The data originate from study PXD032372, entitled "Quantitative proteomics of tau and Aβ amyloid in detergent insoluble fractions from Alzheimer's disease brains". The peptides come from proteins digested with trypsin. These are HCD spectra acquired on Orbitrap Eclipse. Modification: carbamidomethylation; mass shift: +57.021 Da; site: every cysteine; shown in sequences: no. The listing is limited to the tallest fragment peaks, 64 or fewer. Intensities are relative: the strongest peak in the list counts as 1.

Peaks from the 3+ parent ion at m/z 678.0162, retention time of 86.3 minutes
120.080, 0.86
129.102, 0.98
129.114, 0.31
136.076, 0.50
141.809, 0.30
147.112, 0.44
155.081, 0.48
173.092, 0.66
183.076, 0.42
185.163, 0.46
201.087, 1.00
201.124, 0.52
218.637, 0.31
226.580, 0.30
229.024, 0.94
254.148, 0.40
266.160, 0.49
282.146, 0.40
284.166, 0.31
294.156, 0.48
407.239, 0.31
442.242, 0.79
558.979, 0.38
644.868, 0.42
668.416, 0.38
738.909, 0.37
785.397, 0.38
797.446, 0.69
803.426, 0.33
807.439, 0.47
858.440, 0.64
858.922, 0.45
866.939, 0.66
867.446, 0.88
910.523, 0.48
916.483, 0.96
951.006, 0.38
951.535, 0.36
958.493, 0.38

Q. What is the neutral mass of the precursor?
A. First m/z − 1.00728, then × 3: 2031.027 Da.

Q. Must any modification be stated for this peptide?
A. No.

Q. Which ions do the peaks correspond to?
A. 129.102 [y1-18], 147.112 [y1], 173.092 [a2], 183.076 [b2-18], 201.087 [b2], 266.160 [y2-18], 282.146 [b3-18], 284.166 [y2], 442.242 [y4], 644.868 [y11^2], 668.416 [y6], 797.446 [y7], 858.440 [y15-17^2], 866.939 [y15^2], 867.446 [y15^2 isotope], 910.523 [y8], 916.483 [y16^2]

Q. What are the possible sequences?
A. EAVEEEGHQLLELIASHK, 99%

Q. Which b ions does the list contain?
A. b2.

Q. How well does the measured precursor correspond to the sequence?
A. The m/z calculates to 678.0164, so the error is -0.3 ppm.